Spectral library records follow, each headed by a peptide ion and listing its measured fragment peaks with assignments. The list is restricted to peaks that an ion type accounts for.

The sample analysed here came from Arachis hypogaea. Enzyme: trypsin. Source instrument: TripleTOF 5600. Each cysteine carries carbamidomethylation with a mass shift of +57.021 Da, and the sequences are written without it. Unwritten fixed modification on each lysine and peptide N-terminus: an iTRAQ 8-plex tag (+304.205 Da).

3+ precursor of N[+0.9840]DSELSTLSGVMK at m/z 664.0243
'420.245' '39' (b1); '451.318' '77' (y1); '582.365' '37' (y2); '604.282' '13' (b3-H2O); '622.304' '27' (b3);
'733.342' '11' (b4-H2O); '738.453' '28' (y4); '751.333' '100' (b4); '825.475' '13' (y5); '864.416' '27' (b5);
'933.464' '14' (b6-H2O); '1034.490' '30' (b7-H2O)
Reliability: 99%